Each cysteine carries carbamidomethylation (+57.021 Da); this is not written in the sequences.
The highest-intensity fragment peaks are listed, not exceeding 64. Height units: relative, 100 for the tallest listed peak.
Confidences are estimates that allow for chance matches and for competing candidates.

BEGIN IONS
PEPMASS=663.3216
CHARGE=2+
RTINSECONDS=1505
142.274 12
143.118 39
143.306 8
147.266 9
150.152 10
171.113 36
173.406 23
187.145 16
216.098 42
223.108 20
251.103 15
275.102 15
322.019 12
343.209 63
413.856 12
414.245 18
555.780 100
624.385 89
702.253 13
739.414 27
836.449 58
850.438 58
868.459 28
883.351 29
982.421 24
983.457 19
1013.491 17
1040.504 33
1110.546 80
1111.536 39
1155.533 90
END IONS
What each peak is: 343.209 (y3 +PAR), 414.245 (y4 +A), 624.385 (y6 +PL), 739.414 (y7 +D), 868.459 (y8 +E), 1040.504 (y10 +GD), 1155.533 (y11 +D), 171.113 (b2 +AV), 702.253 (b7), 850.438 (y8-18), 143.118 (a2)
Sequence: AVDGDEDPLAPAR, probability 99%
PTMs: none
Formula: C55H88N16O22
Calculated monoisotopic mass: 1324.6259 Da
Precursor mass error: +2.1 ppm
Bonds covered: 7 of 12
Source protein: Protein translocase subunit SecA (secA, A0A0D8FVV7)
Position in protein: 745-757
Organism: Ferrimicrobium acidiphilum
Neutral mass: 1324.629 Da
Peptide ends: one end was not made by the enzyme

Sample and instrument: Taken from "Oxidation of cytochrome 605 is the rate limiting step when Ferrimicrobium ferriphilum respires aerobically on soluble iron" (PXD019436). Species: Ferrimicrobium acidiphilum DSM 19497. Conditions of this sample: strain: DSM 19497; material: cells. For digestion, trypsin was used. Spectra were recorded on Orbitrap Fusion using HCD fragmentation.